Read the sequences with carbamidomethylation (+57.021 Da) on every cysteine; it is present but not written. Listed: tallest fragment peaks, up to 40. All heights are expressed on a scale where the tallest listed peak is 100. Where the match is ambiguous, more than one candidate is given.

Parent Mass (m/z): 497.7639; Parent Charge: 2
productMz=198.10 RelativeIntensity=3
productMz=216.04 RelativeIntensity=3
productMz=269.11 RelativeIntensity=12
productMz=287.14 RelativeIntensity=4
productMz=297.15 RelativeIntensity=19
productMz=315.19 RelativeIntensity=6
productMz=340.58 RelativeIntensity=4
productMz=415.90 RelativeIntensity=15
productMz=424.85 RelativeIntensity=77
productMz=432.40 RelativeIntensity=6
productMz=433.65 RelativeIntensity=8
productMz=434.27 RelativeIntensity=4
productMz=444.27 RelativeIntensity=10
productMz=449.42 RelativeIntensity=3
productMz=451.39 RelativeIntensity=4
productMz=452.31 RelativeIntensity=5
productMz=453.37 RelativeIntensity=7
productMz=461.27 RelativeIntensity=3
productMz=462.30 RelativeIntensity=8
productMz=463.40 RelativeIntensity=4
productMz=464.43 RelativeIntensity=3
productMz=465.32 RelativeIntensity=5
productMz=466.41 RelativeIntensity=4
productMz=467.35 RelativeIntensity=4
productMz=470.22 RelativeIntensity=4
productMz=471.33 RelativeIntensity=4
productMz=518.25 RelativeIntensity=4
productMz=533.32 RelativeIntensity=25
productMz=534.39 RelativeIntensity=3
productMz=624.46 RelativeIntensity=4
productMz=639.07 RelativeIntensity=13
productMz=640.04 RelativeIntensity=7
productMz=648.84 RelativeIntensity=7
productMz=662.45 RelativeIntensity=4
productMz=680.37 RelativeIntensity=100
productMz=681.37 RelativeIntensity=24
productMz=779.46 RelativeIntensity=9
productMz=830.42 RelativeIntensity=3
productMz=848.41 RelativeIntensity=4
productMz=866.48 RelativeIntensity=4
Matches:
- AGSVFTDAVK, probability 99%
Mass error: +0.1 ppm; Explained intensity: 73%; Bonds covered: 6 of 9; Source protein: GRAM domain-containing protein (TCDM_07814, V5D9R6); Species: Trypanosoma cruzi; Order not shown by the fragments: A1-G2, D7-V9
Assigned peaks:
198.10  b3-H2O
216.04  b3
287.14  a4
297.15  b4-H2O
315.19  b4
424.85  y8-H2O 2+
432.40  y4
433.65  y8 2+
444.27  b5-H2O
462.30  b5
533.32  y5
534.39  y5 iso1
662.45  y6-H2O
680.37  y6
681.37  y6 iso1
779.46  y7
830.42  b9-H2O
848.41  b9
866.48  y8

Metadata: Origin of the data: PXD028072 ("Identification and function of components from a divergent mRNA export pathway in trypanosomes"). This one is from Trypanosoma cruzi Dm28c. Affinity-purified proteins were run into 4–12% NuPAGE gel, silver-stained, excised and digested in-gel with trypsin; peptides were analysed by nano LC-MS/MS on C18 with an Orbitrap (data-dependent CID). Experimental condition: strain: Dm28c; genotype: wild type. Digestion of the proteins employed trypsin. Instrument = LTQ Orbitrap XL ETD. Fragments were measured at unit resolution, so match them within 0.5 m/z.